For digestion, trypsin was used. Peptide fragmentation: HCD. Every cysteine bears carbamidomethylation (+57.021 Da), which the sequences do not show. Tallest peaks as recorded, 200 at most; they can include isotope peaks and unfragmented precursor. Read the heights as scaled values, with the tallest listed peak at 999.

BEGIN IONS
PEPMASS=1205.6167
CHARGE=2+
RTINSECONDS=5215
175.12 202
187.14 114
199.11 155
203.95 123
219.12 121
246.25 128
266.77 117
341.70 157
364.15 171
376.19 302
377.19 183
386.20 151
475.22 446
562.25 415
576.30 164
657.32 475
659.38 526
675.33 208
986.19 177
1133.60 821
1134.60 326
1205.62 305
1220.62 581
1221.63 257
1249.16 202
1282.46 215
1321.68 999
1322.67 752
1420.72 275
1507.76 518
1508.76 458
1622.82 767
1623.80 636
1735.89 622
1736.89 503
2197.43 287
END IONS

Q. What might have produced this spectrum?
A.
- PTFESLLDSVTSPVYDNVALSR | 99%

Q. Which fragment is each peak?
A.
1321.68 y12
1133.60 y10
1622.82 y15
1322.67 y12+i
1735.89 y16
1220.62 y11
659.38 y6
1507.76 y14
1736.89 y16+i
657.32 b6-H2O
1508.76 y14+i
475.22 b4
562.25 b5
1134.60 y10+i
1420.72 y13
1221.63 y11+i
675.33 b6
175.12 y1
364.15 int(FES)
199.11 b2

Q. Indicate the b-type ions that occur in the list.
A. b2, b4, b5 and b6.

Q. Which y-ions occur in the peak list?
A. y1, y6, y10, y11, y12, y13, y14, y15 and y16.

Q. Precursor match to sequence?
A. The calculated value is m/z 1205.6105, and the resulting error is +5.2 ppm.

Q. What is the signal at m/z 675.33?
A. At m/z 675.33: b6, corresponding to the first 6 residues (PTFESL), charge 1+.